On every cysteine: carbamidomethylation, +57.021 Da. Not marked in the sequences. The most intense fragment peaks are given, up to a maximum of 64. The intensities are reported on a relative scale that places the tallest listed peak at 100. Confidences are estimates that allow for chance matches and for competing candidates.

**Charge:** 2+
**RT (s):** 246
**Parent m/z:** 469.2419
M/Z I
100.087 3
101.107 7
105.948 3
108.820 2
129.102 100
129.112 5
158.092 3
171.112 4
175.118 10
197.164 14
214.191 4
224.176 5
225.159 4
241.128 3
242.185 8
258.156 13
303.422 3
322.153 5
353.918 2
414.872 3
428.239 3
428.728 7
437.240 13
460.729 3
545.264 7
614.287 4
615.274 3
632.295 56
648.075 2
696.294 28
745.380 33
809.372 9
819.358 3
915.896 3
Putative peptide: KLSSAEM[Oxidation]R, probability 98%
Modifications: oxidation on M7 | Elemental formula: C37H68N12O14S | Bonds covered: 4 of 7 | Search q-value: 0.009 | Protein match: Translation elongation factor EF-3 (DASC09_002270, A0AAV5QDZ7) | Measured neutral mass: 936.469 Da
Fragment matches: a1 101.11, imm. R 129.11, y1-NH3 158.09, y1 175.12, a2 214.19, b2-H2O 224.18, b2-NH3 225.16, b2 242.19, y2-CH4SO 258.16, y2 322.15, precursor-CH4SO^2+ 437.24, precursor-NH3^2+ 460.73, y5-CH4SO 545.26, y6-CH4SO 632.30, y6 696.29, y7-CH4SO 745.38, y7 809.37

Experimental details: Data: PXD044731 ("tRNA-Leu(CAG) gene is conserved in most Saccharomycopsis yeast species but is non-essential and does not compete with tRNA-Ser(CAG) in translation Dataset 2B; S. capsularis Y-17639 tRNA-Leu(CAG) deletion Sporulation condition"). Organism(s): Saccharomycopsis capsularis. Experimental condition: strain: NRRL Y-17639; genotype: tRNA-Leu(CAG) deletion; material: cells; treatment: sporulation condition; medium: YM agar; time: 24 days at 25 °C. Digestion of the proteins employed trypsin. The spectra come from Q Exactive, and fragmentation was by HCD.